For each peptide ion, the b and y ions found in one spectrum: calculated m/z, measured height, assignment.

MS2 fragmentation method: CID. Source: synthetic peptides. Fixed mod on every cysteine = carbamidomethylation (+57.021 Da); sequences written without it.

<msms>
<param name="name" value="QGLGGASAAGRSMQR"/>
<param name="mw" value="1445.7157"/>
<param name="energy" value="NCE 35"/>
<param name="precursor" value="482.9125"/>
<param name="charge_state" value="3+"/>
<productMz>152.092 175.119 186.087 217.613 261.129 299.171 303.178 339.179 356.193 367.690 403.208 413.214 434.218 438.727 463.744 482.243 484.251 507.260 517.762 521.250 546.272 571.283 572.780 574.783 631.325 642.321 659.836 677.351 713.358 734.373 770.379 805.410 926.480</productMz>
<rel_int>0.006 0.017 0.021 0.006 0.007 0.071 0.018 0.164 0.187 0.127 0.158 0.014 0.142 0.111 0.092 0.004 0.001 0.019 0.318 0.067 0.935 0.004 0.003 1.000 0.136 0.073 0.059 0.041 0.008 0.114 0.014 0.007 0.005</rel_int>
<label>"y2^2" "y1" "b2" "y3^2" "y4^2" "b3" "y2" "y5^2" "b4" "y6^2" "y7^2" "b5" "y3" "y8^2" "b11^2" "y9^2" "b6" "b12^2" "y10^2" "y4" "y11^2" "b7" "b13^2" "y12^2" "y13^2" "b8" "y14^2" "y5" "b9" "y6" "b10" "y7" "b11"</label>
</msms>

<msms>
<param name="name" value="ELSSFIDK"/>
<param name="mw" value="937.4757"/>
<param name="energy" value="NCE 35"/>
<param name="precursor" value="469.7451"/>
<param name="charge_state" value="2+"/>
<productMz>147.113 243.134 262.140 305.166 330.166 348.682 375.224 405.224 417.198 522.292 564.266 609.324 677.350 696.356 792.377 809.440</productMz>
<rel_int>0.134 0.092 0.914 0.001 0.014 0.377 0.695 0.009 0.002 1.000 0.002 0.654 0.006 0.863 0.009 0.004</rel_int>
<label>"y1" "b2" "y2" "y5^2" "b3" "y6^2" "y3" "y7^2" "b4" "y4" "b5" "y5" "b6" "y6" "b7" "y7"</label>
</msms>

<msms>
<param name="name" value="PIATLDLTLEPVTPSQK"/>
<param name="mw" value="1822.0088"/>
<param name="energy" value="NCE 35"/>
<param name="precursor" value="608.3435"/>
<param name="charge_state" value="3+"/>
<productMz>211.144 230.132 275.171 282.181 330.190 362.203 378.716 383.229 443.237 459.256 496.313 499.779 550.303 560.304 659.372 724.424 756.425 771.425 825.472 885.468 938.556 998.552 1067.598 1099.599 1263.719 1364.767</productMz>
<rel_int>0.022 0.027 0.012 0.025 0.034 0.046 0.871 0.047 0.113 0.250 0.120 0.091 0.014 0.233 0.109 0.120 1.000 0.040 0.292 0.175 0.166 0.015 0.312 0.005 0.002 0.009</rel_int>
<label>"b2" "y4^2" "y2" "b3" "y6^2" "y3" "y7^2" "b4" "y8^2" "y4" "b5" "y9^2" "y10^2" "y5" "y6" "b7" "y7" "y14^2" "b8" "y8" "b9" "y9" "b10" "y10" "b12" "b13"</label>
</msms>

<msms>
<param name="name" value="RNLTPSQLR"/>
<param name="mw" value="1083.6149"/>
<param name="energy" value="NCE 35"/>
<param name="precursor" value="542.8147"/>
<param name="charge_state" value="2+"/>
<productMz>175.119 243.145 252.150 271.151 288.203 291.672 335.188 351.201 384.235 399.217 416.262 455.759 464.764 485.283 503.294 582.336 600.346 669.368 701.394 797.426 814.478 910.510 928.521</productMz>
<rel_int>0.341 0.023 0.007 0.224 0.073 0.007 0.007 0.041 0.113 0.077 0.092 0.039 0.038 0.811 0.127 0.042 0.525 0.182 0.300 0.684 0.413 0.662 1.000</rel_int>
<label>"y1" "b4^2" "y4^2" "b2" "y2" "b5^2" "b6^2" "y6^2" "b3" "b7^2" "y3" "b8^2" "y8^2" "b4" "y4" "b5" "y5" "b6" "y6" "b7" "y7" "b8" "y8"</label>
</msms>

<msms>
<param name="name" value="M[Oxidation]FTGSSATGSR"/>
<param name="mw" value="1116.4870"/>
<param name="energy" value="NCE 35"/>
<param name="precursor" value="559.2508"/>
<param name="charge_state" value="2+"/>
<productMz>175.119 246.132 262.151 295.111 319.172 333.164 361.675 396.159 412.199 420.220 453.180 485.733 491.257 540.212 578.289 627.244 665.321 698.281 722.343 799.329 823.390 856.351 943.383 970.459</productMz>
<rel_int>0.030 0.002 0.023 0.839 0.161 0.005 0.001 0.242 0.018 0.239 0.054 0.013 0.165 0.041 0.263 0.025 0.226 0.035 0.981 0.039 1.000 0.009 0.014 0.055</rel_int>
<label>"y1" "y5^2" "y2" "b2" "y3" "y7^2" "y8^2" "b3" "y9^2" "y4" "b4" "y10^2" "y5" "b5" "y6" "b6" "y7" "b7" "y8" "b8" "y9" "b9" "b10" "y10"</label>
</msms>

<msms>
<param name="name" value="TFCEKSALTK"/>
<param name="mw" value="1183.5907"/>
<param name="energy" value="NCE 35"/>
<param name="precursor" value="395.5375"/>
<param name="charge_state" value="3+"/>
<productMz>147.113 181.126 248.160 249.123 260.160 324.208 333.649 361.245 377.165 388.729 412.684 432.282 468.745 469.226 519.314 538.197 542.279 647.409 666.292 753.324 776.451 824.361 936.482 937.445 1038.492</productMz>
<rel_int>0.031 0.004 0.024 0.070 0.020 0.038 0.014 0.038 0.096 0.244 0.007 0.035 1.000 1.000 0.058 0.018 0.575 0.007 0.007 0.001 0.004 0.004 0.002 0.005 0.001</rel_int>
<label>"y1" "y3^2" "y2" "b2" "y5^2" "y6^2" "b5^2" "y3" "b6^2" "y7^2" "b7^2" "y4" "y8^2" "b8^2" "y5" "b4" "y9^2" "y6" "b5" "b6" "y7" "b7" "y8" "b8" "b9"</label>
</msms>

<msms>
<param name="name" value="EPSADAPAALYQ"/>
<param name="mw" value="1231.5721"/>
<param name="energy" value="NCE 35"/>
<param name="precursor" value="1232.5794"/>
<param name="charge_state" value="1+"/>
<productMz>385.172 423.224 494.261 500.199 565.298 571.236 662.351 668.289 733.388 739.326 810.363 848.415 919.452 923.447 1006.484 1086.510 1103.537</productMz>
<rel_int>0.001 0.013 0.036 0.010 0.011 0.032 1.000 0.036 0.242 0.071 0.192 0.037 0.037 0.559 0.053 0.729 0.018</rel_int>
<label>"b4" "y3" "y4" "b5" "y5" "b6" "y6" "b7" "y7" "b8" "b9" "y8" "y9" "b10" "y10" "b11" "y11"</label>
</msms>

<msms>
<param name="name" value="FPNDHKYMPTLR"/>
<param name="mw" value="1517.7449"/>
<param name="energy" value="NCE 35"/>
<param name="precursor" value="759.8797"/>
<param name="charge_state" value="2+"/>
<productMz>245.128 288.203 359.171 370.180 389.251 451.711 454.755 474.198 486.303 517.232 523.284 565.758 580.798 611.257 616.282 617.344 637.819 686.346 739.352 780.407 902.416 908.502 1033.456 1045.561 1130.509 1160.588 1231.556 1274.631 1344.641 1371.684</productMz>
<rel_int>0.037 0.018 0.033 0.004 0.014 0.014 0.015 0.418 0.485 0.133 0.468 0.033 0.156 0.250 0.022 0.373 0.351 0.603 0.298 1.000 0.039 0.491 0.271 0.902 0.009 0.198 0.005 0.197 0.055 0.007</rel_int>
<label>"b2" "y2" "b3" "b6^2" "y3" "b7^2" "y7^2" "b4" "y4" "b8^2" "y8^2" "b9^2" "y9^2" "b5" "b10^2" "y5" "y10^2" "y11^2" "b6" "y6" "b7" "y7" "b8" "y8" "b9" "y9" "b10" "y10" "b11" "y11"</label>
</msms>

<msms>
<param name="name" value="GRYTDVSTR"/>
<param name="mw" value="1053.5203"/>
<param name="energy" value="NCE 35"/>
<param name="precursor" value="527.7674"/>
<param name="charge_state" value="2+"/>
<productMz>175.119 214.130 276.167 289.151 297.138 363.199 377.193 390.188 421.206 462.267 478.241 499.257 577.294 593.268 678.342 692.336 779.368 841.405 880.416</productMz>
<rel_int>0.068 0.044 0.015 0.004 0.002 0.063 0.012 0.003 0.008 1.000 0.028 0.039 0.089 0.947 0.106 0.090 0.060 0.181 0.065</rel_int>
<label>"y1" "b2" "y2" "y5^2" "b5^2" "y3" "b3" "b7^2" "y7^2" "y4" "b4" "y8^2" "y5" "b5" "y6" "b6" "b7" "y7" "b8"</label>
</msms>

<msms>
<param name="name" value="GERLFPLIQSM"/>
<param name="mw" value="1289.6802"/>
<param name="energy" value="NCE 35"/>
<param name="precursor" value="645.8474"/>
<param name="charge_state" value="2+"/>
<productMz>187.071 237.090 302.166 343.172 350.692 365.149 407.235 456.257 463.777 478.233 527.806 552.815 571.322 591.317 603.325 617.337 688.370 700.378 813.462 835.438 926.546 948.522 1054.604 1104.623 1141.636</productMz>
<rel_int>0.001 0.161 0.005 0.030 0.002 0.282 0.013 0.085 0.140 0.078 0.341 0.014 0.777 0.022 1.000 0.025 0.871 0.027 0.232 0.069 0.880 0.023 0.418 0.003 0.024</rel_int>
<label>"b2" "y2" "b5^2" "b3" "b6^2" "y3" "b7^2" "b4" "b8^2" "y4" "b9^2" "y9^2" "b10^2" "y5" "b5" "y10^2" "y6" "b6" "b7" "y7" "b8" "y8" "b9" "y9" "b10"</label>
</msms>